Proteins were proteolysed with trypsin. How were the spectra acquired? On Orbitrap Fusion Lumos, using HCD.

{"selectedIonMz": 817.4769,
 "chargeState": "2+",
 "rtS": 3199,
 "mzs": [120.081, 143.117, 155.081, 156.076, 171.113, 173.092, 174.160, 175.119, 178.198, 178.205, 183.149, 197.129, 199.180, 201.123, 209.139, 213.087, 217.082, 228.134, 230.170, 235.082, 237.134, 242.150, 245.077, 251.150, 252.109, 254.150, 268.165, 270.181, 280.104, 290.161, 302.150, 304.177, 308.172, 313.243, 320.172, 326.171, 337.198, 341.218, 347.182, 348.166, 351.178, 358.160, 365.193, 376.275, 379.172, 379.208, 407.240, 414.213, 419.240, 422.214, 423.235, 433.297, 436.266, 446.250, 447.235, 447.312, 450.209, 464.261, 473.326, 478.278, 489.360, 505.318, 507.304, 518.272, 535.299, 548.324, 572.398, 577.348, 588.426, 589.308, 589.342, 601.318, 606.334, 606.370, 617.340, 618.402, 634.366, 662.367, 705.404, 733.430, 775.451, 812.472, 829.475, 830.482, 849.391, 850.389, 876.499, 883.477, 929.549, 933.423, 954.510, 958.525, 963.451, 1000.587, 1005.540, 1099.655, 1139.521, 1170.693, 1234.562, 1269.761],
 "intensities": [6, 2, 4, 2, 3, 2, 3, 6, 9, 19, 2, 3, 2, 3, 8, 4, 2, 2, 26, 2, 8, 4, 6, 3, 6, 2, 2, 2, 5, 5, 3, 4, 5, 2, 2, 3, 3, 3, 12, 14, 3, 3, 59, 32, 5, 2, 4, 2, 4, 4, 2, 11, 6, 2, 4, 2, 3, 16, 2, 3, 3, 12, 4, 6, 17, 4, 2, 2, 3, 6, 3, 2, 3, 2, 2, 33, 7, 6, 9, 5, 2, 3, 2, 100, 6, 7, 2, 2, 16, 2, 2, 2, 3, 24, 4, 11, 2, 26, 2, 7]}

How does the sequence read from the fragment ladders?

Precursor at m/z 817.4769 and 2+, hence neutral mass 1632.939 Da.

Stepping through the y ions from the C-terminus, beginning from water plus a proton (19.018):
y1 376.275: +357.257 = K(+229.16)
y2 505.318: +129.043 = E
y3 618.402: +113.084 = L/I
y4 733.430: +115.028 = D
y5 830.482: +97.052 = P
y6 929.549: +99.067 = V
y7 1000.587: +71.038 = A
y8 1099.655: +99.068 = V
y9 1170.693: +71.038 = A
y10 1269.761: +99.068 = V
MH+ - last y ion: 364.19 = a gap of unknown composition

b series | from N-terminus | start H+ (1.007):
b2 228.134: +227.127 = a gap (could be A + R, or L/I + N, or Q + V, in either order)
b3 365.193: +137.059 = H
b4 464.261: +99.068 = V
b5 535.299: +71.038 = A
b6 634.366: +99.067 = V
b7 705.404: +71.038 = A

The steps fix [227.127]HVAVAVPDLEK[TMT6plex], where a mass stands for residues that they leave open. Each L may be isoleucine.

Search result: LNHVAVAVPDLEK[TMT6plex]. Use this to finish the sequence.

Gap 227.127 -> LN (227.127)
The peptide's calculated mass is 1632.940 Da.

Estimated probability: 0.99
Identified fragments:
143.117 int VA-28
171.113 int VA
197.129 int VP
209.139 int HV-28
213.087 int PD
228.134 b2
230.170 whole tag
237.134 int HV
242.150 int AVA
252.109 int NH
268.165 int AVP
270.181 int VAV
308.172 int HVA
326.171 int PDL
337.198 a3
341.218 int VAVA
347.182 b3-18
348.166 b3-17
351.178 int NHV
358.160 int DLE
365.193 b3
376.275 y1
407.240 int HVAV
422.214 int NHVA
436.266 a4
446.250 b4-18
447.235 b4-17
464.261 b4
505.318 y2
507.304 a5
518.272 b5-17
535.299 b5
606.370 a6
617.340 b6-17
618.402 y3
634.366 b6
705.404 b7
733.430 y4
812.472 y5-18
830.482 y5
929.549 y6
1000.587 y7
1099.655 y8
1170.693 y9
1269.761 y10